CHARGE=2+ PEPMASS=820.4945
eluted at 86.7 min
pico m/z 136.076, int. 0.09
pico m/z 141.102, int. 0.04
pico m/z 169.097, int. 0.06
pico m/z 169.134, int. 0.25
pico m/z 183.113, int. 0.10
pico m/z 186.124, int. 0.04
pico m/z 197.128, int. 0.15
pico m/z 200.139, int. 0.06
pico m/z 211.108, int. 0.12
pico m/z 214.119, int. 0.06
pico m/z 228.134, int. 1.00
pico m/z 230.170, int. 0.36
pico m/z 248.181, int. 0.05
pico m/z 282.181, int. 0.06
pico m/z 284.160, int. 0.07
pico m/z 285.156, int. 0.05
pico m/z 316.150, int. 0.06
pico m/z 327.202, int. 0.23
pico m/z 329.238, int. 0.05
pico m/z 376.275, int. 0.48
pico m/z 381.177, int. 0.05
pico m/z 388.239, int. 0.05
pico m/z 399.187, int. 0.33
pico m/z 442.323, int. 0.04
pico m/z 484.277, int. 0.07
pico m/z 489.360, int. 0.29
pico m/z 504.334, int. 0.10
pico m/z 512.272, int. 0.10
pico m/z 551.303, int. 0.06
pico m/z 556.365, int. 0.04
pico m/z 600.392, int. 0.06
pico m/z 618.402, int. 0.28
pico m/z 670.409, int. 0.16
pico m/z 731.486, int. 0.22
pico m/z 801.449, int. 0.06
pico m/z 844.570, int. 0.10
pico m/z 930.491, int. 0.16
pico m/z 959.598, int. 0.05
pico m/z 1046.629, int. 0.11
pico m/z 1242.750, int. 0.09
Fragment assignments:
376.275  y1
489.360  y2
618.402  y3
731.486  y4
844.570  y5
959.598  y6
1046.629  y7
1242.750  y9
228.134  b2
327.202  b3
600.392  y3-H2O
211.108  b2-NH3
200.139  a2
141.102  internal AP-CO
169.097  internal AP
169.134  internal PV-CO
186.124  internal NV-CO
197.128  internal PV
214.119  internal NV
284.160  internal PVS
285.156  internal NVA
316.150  internal SDI
399.187  internal PVSD
512.272  internal PVSDI
230.170  whole tag
Top hit: LNVAPVSDIIEIK(+229.16)
Reliability: 0.99
Competing matches: nothing close
PTMs: a TMT 6/10/11-plex tag on K13
Monoisotopic mass: 1638.9759 Da
Cleavages seen: 10 of 12
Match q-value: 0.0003
From protein: Electron transfer flavoprotein subunit alpha, mitochondrial (Etfa, Q99LC5)
Position in protein: 127-139
Species: Mus musculus
Measured neutral mass: 1638.974 Da
Residues the ladder does not order: L1-N2, P5-V6

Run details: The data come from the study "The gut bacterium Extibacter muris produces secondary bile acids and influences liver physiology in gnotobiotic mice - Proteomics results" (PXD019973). The origin of the sample is Mus musculus. Liver lysed in urea/CHAPS buffer, desalted, TMT-10-plex labelled; nano-UPLC (C18, 150 min gradient) on Q Exactive HF; search against mouse UniProt in ProteomeDiscoverer 2.2. Sample conditions: material: liver. Proteins were cut into peptides with trypsin. The spectra were recorded on Q Exactive HF.